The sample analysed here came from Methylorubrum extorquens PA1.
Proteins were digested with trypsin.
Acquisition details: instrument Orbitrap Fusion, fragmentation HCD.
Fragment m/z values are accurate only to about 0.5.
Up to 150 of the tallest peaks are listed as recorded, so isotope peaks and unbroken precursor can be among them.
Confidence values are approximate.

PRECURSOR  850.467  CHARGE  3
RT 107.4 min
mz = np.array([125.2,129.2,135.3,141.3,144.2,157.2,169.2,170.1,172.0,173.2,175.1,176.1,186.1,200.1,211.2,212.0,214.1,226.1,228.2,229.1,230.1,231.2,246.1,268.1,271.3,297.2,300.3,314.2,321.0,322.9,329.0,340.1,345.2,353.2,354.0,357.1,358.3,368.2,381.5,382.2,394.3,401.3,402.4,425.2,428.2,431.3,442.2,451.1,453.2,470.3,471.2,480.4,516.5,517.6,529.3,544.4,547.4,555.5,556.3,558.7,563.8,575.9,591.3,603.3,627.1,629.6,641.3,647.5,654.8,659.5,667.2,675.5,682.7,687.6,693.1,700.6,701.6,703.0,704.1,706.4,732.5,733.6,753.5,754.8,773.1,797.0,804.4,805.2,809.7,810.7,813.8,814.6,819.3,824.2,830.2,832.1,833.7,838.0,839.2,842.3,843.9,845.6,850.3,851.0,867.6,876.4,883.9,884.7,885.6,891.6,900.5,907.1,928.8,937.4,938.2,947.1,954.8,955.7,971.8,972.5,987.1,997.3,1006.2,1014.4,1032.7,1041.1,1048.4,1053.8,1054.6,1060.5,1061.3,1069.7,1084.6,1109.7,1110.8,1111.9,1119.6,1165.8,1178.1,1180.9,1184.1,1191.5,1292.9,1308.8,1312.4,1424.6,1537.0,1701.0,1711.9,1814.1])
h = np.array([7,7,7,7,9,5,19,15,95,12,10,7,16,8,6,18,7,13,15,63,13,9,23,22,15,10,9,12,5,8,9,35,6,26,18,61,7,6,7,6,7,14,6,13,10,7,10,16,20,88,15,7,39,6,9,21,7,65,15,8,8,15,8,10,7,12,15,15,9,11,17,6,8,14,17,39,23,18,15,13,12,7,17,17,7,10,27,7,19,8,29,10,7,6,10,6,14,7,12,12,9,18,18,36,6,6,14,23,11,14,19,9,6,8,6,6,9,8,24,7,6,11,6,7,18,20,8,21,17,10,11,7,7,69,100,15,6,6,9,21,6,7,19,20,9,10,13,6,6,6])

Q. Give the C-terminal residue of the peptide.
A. The residue is arginine (R).

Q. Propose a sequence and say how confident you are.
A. [+43.0058]-QGQIPAVIYGGNQAPQAIAIDLIR
Match confidence: 0.90

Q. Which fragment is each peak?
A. a1 at 144.2, y1-H2O at 157.2, b1 at 172.0, y1 at 175.1, b2-H2O at 211.2, b2 at 229.1, y2-NH3 at 271.3, b3-NH3 at 340.1, b3 at 357.1, y3 at 401.3, b4-NH3 at 453.2, b4 at 470.3, b4 M+1 at 471.2, y4 at 516.5, y4 M+1 at 517.6, y10++ at 555.5, y5 at 629.6, y12++ at 654.8, y6 at 700.6, y7 at 813.8, y7 M+1 at 814.6, b16++ at 833.7, y8-NH3 at 867.6, y8 at 884.7, y8 M+1 at 885.6, y17++ at 907.1, y10 at 1109.7, y11 at 1180.9, y12 at 1308.8, y15 at 1537.0

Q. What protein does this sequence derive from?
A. Large ribosomal subunit protein bL25 (rplY, A9W5L4), residues 26 to 49.

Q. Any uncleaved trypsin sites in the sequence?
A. Missed cleavages: none.

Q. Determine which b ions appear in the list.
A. b1, b2, b3, b4 and b16.